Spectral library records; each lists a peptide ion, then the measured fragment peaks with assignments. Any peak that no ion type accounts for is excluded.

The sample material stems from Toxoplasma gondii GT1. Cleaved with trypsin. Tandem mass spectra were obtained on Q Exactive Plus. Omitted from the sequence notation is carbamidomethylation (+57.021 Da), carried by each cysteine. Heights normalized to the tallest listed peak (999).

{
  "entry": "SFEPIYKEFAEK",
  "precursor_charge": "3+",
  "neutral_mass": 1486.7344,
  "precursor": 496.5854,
  "MZ": [120.081,129.102,130.086,136.075,147.112,183.149,207.112,211.144,235.106,249.123,258.145,276.156,277.117,292.165,347.191,457.734,494.260,562.801,618.317,623.300,751.398,914.459],
  "intensity": [344,343,119,234,208,245,999,97,141,62,49,38,50,48,40,54,81,224,201,105,120,247],
  "assignment": ["immonium F","y1-H2O","y1-NH3","immonium Y","y1","int PI-CO","a2","int PI","b2","int FE-CO","y2-H2O","y2","int FE","int YK","y3","y7 2+","y4","y9 2+","y10-H2O 2+","y5","y6","y7"]
}
Confidence: 99%

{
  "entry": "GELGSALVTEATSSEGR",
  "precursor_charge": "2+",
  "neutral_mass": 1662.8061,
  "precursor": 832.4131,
  "MZ": [159.075,187.070,272.158,497.231,515.244,610.316,636.289,707.328,836.370,937.422,1036.490,1149.572,1220.596,1364.649],
  "intensity": [56,185,44,89,101,83,183,286,226,999,859,282,240,196],
  "assignment": ["a2","b2","a3","b6-H2O","b6","b7-H2O","y6","y7","y8","y9","y10","y11","y12","y14"]
}
Confidence: 99%

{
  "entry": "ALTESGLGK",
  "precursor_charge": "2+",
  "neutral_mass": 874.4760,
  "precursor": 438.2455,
  "MZ": [74.061,84.045,84.081,86.097,102.055,129.102,130.086,147.113,157.133,185.128,186.122,187.107,204.134,337.181,374.238,393.721,429.240,461.272,590.313,691.361],
  "intensity": [125,111,269,999,83,378,90,145,870,277,85,77,252,57,70,76,94,242,90,397],
  "assignment": ["immonium T","immonium E-H2O","immonium K-NH3","immonium L/I","immonium E","y1-H2O","y1-NH3","y1","a2","b2","y2-H2O","y2-NH3","y2","y7-H2O 2+","y4","y8-H2O 2+","parent-H2O 2+","y5","y6","y7"]
}
Confidence: 99%